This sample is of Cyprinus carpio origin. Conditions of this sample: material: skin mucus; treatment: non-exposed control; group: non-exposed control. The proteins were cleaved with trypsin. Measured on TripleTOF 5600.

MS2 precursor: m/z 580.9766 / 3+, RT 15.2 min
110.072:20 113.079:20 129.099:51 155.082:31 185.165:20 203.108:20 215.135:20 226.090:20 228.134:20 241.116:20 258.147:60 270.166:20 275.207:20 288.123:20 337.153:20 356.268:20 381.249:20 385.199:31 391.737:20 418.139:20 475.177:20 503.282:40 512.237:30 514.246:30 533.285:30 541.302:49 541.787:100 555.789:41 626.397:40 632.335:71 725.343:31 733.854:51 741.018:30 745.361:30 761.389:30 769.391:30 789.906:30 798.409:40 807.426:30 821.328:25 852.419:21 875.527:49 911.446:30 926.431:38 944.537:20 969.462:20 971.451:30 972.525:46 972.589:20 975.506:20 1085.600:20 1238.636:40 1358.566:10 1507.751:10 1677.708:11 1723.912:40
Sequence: VKRLETMNHELNEK
ID confidence: good, 90%
Also possible: none found
Modified residues: none
Mass error: +5.2 ppm
Cleavages seen: 4 of 13
Measured neutral mass: 1739.908 Da
Order not shown by the fragments: V1-E5, T6-N8, L11-K14
Labelled peaks: 110.07 -> imm. H, 258.15 -> y(2)-H2O, 385.20 -> y(6)²⁺, 503.28 -> y(4), 626.40 -> b(5), 632.34 -> y(5), 769.39 -> y(6), 944.54 -> a(8), 972.53 -> b(8), 1238.64 -> b(10)